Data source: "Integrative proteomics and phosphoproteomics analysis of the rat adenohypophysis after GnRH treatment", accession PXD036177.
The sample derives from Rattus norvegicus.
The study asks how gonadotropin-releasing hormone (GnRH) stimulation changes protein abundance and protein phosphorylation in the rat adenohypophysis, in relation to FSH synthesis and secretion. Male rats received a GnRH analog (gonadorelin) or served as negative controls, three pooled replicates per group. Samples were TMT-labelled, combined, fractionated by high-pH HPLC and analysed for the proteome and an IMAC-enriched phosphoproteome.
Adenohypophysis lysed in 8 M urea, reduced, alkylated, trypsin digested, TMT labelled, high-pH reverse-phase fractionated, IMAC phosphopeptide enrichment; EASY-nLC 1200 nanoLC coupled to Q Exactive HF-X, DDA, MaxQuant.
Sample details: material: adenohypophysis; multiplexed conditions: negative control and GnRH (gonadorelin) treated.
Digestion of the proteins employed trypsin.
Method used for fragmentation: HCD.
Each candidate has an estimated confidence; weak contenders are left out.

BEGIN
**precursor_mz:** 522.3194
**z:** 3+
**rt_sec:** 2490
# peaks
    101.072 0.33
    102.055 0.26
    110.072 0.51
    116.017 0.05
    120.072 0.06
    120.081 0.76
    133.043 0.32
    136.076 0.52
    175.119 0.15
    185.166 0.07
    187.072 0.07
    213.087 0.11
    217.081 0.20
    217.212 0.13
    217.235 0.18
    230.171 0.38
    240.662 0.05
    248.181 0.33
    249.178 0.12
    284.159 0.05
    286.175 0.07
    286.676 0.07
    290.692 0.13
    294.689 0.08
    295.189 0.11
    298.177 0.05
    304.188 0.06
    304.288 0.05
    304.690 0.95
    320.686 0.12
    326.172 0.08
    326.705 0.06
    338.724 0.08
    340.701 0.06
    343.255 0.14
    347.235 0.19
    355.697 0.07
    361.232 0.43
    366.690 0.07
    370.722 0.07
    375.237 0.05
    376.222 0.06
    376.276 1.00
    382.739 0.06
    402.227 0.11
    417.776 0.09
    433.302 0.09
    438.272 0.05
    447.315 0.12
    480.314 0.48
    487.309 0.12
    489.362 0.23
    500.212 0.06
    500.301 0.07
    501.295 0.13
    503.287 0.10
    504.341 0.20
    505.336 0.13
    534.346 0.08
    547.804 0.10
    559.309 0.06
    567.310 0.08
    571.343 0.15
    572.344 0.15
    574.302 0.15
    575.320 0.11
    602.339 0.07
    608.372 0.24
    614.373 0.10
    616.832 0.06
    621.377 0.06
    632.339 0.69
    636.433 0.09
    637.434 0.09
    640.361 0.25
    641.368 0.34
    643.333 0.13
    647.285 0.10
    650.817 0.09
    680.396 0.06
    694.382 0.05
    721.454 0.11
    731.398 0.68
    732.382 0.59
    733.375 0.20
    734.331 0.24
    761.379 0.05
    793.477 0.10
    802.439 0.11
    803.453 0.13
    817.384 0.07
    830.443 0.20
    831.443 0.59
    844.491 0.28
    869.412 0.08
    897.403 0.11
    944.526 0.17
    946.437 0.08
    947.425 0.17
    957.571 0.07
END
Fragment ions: [(101.072, "imm. Q"), (102.055, "imm. E"), (110.072, "imm. H"), (175.119, "y_1"), (230.171, "cleaved tag"), (240.662, "b_2^2"), (304.690, "b_3^2"), (343.255, "b_1"), (361.232, "b_4^2"), (375.237, "y_3"), (417.776, "b_5^2"), (480.314, "b_2"), (487.309, "b_7-17^2"), (575.320, "y_5"), (608.372, "b_3"), (632.339, "y_6"), (721.454, "b_4"), (731.398, "y_7"), (844.491, "y_8"), (957.571, "y_9")]
Peptide: [+229.1629]-LHQLLVGAELSR 99%
Modified residues: a TMT 6/10/11-plex tag on the N-terminus
Precursor mass error: +4.1 ppm
Intensity explained: 34%
Bond coverage: 9 of 11
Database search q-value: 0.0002
Protein match: RCG56860, isoform CRA_a (Zcchc18, A6KNV0)
Location: 220-231
Order not fixed by the main ion series: A8-E9, L10-S11